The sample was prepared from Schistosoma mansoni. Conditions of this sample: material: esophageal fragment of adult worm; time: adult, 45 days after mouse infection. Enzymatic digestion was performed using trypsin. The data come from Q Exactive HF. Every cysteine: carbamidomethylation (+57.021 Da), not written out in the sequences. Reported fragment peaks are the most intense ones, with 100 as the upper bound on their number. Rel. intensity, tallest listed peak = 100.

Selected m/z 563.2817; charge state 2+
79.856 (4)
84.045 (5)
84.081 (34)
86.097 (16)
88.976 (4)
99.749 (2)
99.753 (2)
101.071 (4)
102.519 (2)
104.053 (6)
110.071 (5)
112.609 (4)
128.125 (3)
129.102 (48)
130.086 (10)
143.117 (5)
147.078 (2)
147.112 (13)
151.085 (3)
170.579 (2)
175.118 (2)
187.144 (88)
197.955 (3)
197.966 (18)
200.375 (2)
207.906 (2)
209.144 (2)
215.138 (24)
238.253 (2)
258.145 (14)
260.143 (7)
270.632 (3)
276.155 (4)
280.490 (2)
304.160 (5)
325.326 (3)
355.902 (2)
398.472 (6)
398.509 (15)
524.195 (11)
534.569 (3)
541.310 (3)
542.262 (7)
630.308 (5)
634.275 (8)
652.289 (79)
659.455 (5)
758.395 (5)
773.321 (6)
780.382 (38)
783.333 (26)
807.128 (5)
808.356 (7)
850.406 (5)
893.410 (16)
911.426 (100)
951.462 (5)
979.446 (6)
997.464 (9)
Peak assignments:
911.43,y7
187.14,a2
652.29,y5
129.10,y1-H2O
780.38,y6
84.08,imm(K-NH3)
215.14,b2
893.41,y7-H2O
86.10,imm(L/I)
258.15,y2-H2O
147.11,y1
130.09,y1-NH3
634.28,y5-H2O
260.14,internal MK
979.45,b8
104.05,imm(M)
850.41,b7
84.05,imm(E-H2O)
276.16,y2
101.07,imm(Q)
Rank 1: TLMKPQEEK with a sodium ion in place of a proton (+21.982 Da) (unlocalised) - 0.90
Measured neutral mass: 1124.549 Da